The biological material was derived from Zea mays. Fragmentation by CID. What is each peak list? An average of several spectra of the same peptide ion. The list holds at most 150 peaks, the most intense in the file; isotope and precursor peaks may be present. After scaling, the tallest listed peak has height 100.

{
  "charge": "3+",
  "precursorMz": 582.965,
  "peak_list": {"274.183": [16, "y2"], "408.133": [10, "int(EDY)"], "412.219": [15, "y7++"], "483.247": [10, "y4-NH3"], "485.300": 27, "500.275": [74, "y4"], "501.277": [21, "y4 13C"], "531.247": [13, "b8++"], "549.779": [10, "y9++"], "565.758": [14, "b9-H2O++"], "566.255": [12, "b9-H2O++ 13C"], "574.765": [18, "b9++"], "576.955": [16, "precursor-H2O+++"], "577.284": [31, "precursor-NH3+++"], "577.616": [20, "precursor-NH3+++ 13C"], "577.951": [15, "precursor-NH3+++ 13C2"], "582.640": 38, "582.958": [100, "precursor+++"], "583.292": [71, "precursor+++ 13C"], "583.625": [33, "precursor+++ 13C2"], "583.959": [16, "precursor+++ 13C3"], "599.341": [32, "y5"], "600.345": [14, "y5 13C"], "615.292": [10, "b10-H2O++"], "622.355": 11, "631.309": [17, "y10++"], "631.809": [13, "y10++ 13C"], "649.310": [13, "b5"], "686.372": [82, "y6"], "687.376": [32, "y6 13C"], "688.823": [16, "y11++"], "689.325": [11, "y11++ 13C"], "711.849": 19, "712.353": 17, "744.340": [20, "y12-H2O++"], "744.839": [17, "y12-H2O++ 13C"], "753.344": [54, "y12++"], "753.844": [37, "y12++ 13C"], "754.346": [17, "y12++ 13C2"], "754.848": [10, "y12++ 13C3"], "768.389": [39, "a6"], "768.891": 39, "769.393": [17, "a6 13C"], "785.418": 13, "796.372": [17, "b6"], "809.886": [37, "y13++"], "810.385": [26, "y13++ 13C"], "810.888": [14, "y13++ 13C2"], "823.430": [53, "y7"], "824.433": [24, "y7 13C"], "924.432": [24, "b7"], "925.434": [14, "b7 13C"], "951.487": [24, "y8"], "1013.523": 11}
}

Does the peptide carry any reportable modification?
Nope.

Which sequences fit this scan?
1) KIEDYFQHSVPEVR: 0.99

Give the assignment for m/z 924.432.
That's b7 at m/z 924.432, in other words the first 7 residues (KIEDYFQ), charge 1+.

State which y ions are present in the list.
y2, y4, y5, y6, y7, y8, y9, y10, y11, y12 and y13.